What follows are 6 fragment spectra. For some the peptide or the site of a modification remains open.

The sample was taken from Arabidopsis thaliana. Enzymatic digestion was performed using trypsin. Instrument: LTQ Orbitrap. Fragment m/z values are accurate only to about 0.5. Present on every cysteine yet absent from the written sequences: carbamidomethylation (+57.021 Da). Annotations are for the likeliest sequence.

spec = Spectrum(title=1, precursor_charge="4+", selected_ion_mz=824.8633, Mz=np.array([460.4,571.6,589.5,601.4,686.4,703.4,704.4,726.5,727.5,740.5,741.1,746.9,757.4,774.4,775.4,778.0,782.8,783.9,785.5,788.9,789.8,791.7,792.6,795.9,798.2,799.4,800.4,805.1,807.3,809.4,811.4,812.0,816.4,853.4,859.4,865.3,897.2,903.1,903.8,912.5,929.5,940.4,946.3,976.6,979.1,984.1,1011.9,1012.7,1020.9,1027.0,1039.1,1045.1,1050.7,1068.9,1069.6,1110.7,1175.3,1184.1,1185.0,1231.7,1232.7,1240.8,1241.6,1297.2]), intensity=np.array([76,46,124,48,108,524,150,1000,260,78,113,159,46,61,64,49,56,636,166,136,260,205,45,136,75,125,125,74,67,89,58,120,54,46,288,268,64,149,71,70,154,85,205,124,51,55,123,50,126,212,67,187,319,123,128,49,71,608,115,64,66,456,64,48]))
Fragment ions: 460.4 -> y_5, 589.5 -> y_6, 703.4 -> y_7, 816.4 -> y_8, 929.5 -> y_9, 976.6 -> b_16++, 1011.9 -> b_17++, 1068.9 -> b_18++, 746.9 -> b_19+++, 1184.1 -> b_20++, 789.8 -> b_20+++, 1240.8 -> b_21++, 1297.2 -> b_22++, 865.3 -> b_22+++, 946.3 -> b_24+++, 1027.0 -> b_27+++, 1050.7 -> b_28+++, 686.4 -> y_7-NH3, 912.5 -> y_9-NH3, 799.4 -> y_8-NH3 or a_7, 704.4 -> y_7 isotope
Proposed peptide: TNES[Phospho]GEEMLKEHEEEVANTELLNENGAAK at M+1
Confidence: leaning
Could also be: T[Phospho]NESGEEMLKEHEEEVANTELLNENGAAK at M+1, doubtful
Neutral mass: 3295.424 Da (M+1 peak)

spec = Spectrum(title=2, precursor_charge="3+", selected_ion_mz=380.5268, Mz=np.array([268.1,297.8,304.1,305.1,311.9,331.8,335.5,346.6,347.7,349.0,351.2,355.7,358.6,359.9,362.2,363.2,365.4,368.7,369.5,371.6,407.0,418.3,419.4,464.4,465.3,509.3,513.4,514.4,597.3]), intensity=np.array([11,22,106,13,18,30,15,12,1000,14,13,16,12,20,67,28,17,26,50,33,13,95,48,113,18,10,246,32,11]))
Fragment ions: 304.1 -> y_2, 513.4 -> y_8++, 418.3 -> b_7++, 464.4 -> y_8-H3PO4++, 369.5 -> b_7-H3PO4++, 347.7 -> prec-H3PO4+++
Proposed peptide: LGRLS[Phospho]LDER at M+1
Confidence: confident
Calculated monoisotopic mass: 1137.5543 Da
Intensity explained: 76%
Neutral mass: 1138.559 Da (M+1 peak)

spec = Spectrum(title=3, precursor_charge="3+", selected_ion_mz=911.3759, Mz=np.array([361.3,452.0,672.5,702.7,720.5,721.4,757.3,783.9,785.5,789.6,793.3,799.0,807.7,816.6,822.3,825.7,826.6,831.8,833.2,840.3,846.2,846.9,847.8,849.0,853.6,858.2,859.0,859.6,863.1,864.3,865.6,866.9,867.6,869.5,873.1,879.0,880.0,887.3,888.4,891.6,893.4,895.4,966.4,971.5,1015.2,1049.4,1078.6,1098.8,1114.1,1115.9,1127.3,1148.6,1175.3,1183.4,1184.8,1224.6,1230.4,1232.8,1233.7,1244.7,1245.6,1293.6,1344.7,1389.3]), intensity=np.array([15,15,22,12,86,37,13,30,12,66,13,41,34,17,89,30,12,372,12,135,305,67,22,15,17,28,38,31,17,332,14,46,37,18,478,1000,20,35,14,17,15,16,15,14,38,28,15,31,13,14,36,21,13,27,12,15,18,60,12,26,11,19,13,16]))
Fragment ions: 720.5 -> y_6, 887.3 -> y_7, 672.5 -> y_11++, 1015.2 -> y_17++, 1098.8 -> y_18++, 1127.3 -> y_19++, 1232.8 -> y_21++, 866.9 -> b_15++, 1244.7 -> b_22-H3PO4++, 822.3 -> b_8-H3PO4 or y_21+++, 879.0 -> prec-H3PO4+++, 721.4 -> y_6 isotope, 888.4 -> y_7 isotope
Proposed peptide: TS[Phospho]PNGS[Phospho]SENIEILDDLS[Phospho]PPHLEK
Confidence: tentative
Could also be: TS[Phospho]PNGSS[Phospho]ENIEILDDLS[Phospho]PPHLEK, doubtful; T[Phospho]S[Phospho]PNGSSENIEILDDLS[Phospho]PPHLEK, doubtful
Neutral mass: 2731.106 Da

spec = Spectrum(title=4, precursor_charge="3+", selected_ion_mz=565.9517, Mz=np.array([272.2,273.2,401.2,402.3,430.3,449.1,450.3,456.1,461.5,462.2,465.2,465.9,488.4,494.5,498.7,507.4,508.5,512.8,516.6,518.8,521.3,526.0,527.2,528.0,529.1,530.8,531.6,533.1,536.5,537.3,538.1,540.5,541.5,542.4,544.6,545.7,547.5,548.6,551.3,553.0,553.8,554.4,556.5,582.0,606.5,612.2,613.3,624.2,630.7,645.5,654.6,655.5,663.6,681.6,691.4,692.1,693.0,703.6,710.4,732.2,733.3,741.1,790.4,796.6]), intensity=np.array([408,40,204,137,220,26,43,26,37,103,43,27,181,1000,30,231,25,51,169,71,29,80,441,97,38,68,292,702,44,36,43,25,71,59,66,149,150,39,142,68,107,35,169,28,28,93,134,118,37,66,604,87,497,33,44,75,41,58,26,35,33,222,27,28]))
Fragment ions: 272.2 -> y_2, 624.2 -> y_11++, 462.2 -> y_12+++, 741.1 -> y_13++, 494.5 -> y_13+++, 449.1 -> b_4, 531.6 -> y_10-H3PO4++, 401.2 -> b_8-H2O++, 663.6 -> b_13-H3PO4++, 533.1 -> prec-H3PO4+++
Proposed peptide: ITPHSVPSPRPSS[Phospho]PR at M+1
Confidence: leaning
Could also be: ITPHSVPS[Phospho]PRPSSPR at M+1, doubtful
Neutral mass: 1694.833 Da (M+1 peak)

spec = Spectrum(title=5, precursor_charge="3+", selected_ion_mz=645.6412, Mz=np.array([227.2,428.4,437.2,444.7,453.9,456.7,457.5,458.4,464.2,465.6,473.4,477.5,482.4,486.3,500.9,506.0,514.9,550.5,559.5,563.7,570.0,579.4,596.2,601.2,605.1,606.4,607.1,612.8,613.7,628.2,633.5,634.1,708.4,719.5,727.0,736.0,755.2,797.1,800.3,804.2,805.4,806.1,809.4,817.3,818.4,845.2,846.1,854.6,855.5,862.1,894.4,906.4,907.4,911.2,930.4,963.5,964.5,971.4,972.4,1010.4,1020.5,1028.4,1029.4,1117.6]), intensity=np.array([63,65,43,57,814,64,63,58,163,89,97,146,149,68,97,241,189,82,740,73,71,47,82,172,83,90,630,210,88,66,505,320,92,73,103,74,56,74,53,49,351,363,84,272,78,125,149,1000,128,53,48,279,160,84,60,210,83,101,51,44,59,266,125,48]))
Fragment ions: -
Proposed peptide: none found
Neutral mass: 1933.902 Da

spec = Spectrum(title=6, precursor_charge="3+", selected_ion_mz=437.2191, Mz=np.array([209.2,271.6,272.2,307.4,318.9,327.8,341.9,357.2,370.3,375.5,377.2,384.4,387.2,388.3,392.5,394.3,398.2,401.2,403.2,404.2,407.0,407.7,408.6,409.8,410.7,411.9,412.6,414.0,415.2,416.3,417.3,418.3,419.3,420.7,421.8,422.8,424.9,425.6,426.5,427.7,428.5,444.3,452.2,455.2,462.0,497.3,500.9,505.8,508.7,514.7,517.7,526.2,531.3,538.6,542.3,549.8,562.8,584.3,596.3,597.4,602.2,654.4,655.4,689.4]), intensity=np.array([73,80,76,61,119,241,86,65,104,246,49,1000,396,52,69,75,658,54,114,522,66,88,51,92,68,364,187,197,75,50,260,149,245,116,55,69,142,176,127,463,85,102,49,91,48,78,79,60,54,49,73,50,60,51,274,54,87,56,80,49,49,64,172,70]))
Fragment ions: -
Proposed peptide: unidentified
Neutral mass: 1308.635 Da